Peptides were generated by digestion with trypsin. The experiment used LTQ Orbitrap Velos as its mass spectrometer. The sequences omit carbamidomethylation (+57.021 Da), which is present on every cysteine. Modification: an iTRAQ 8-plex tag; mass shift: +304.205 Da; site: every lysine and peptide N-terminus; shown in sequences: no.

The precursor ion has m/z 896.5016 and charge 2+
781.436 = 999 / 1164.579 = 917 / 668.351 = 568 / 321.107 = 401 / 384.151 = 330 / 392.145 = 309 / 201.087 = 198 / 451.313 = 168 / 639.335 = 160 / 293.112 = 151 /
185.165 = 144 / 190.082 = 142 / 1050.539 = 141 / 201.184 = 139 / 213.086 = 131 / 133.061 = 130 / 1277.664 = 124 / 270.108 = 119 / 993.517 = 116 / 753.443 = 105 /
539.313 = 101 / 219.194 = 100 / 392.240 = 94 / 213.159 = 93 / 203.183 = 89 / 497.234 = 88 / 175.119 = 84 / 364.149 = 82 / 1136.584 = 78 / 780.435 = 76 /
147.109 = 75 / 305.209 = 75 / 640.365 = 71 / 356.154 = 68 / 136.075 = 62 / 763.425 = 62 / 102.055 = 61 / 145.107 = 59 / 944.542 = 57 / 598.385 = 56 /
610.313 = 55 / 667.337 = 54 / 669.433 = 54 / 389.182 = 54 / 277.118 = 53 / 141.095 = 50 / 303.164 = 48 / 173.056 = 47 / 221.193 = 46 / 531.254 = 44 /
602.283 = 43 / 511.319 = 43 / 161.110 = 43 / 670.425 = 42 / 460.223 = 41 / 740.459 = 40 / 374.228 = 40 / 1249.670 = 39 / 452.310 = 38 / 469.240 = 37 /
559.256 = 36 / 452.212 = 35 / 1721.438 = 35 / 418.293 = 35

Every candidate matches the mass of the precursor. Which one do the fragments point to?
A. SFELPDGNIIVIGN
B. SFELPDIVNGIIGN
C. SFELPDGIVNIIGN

A

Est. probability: 99%
Fragment matches: immonium E (102.055) | y1 (133.061) | y2-17 (173.056) | int(IV-28) (185.165) | y2 (190.082) | int(PD) (213.086) | int(IV) (213.159) | int(PDG) (270.108) | int(FE) (277.118) | y3 (303.164) | intact tag (305.209) | int(PDGN) (384.151) | b1 (392.240) | int(PDGNI) (497.234) | a2 (511.319) | b2 (539.313) | int(PDGNII) (610.313) | a3 (640.365) | b3 (668.351) | a4 (753.443) | b4-18 (763.425) | b4 (781.436) | b6 (993.517) | b7 (1050.539) | a8 (1136.584) | b8 (1164.579) | a9 (1249.670) | b9 (1277.664)